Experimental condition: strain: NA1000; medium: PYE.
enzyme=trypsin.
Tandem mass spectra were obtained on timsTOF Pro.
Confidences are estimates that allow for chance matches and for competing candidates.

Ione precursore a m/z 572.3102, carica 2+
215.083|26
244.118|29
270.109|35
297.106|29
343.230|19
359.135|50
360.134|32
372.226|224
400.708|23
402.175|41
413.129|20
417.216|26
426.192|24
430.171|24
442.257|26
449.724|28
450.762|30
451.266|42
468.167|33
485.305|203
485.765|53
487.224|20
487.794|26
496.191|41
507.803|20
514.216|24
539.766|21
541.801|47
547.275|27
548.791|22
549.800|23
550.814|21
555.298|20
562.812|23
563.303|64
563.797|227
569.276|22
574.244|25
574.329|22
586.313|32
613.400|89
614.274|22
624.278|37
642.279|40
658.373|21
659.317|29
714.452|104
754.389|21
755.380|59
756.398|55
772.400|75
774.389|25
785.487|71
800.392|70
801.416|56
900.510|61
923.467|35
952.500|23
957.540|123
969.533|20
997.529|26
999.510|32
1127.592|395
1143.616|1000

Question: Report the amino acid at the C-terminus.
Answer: The residue is lysine (K).

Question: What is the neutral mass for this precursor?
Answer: Multiplying (m/z − 1.00728) by 2 gives a neutral mass of 1142.606 Da.

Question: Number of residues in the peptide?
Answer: 11 residues long.

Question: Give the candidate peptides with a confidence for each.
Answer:
- WGDATKLPAGK, near certain

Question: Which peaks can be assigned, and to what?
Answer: 372.226 is y4 | 485.305 is y5 | 613.400 is y6 | 714.452 is y7 | 785.487 is y8 | 900.510 is y9 | 450.762 is y9++ | 957.540 is y10 | 359.135 is b3 | 430.171 is b4 | 659.317 is b6 | 772.400 is b7 | 997.529 is b10 | 442.257 is y9-NH3++ | 642.279 is b6-NH3 | 754.389 is b7-H2O | 755.380 is b7-NH3 | 923.467 is b9-NH3 | 402.175 is a4 | 563.303 is precursor-H2O++ | 563.797 is precursor-NH3++ | 1143.616 is precursor

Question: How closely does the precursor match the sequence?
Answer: That is an error of -2.2 ppm, since the calculated m/z is 572.3115.

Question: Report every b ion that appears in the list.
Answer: b3, b4, b6, b7 and b10.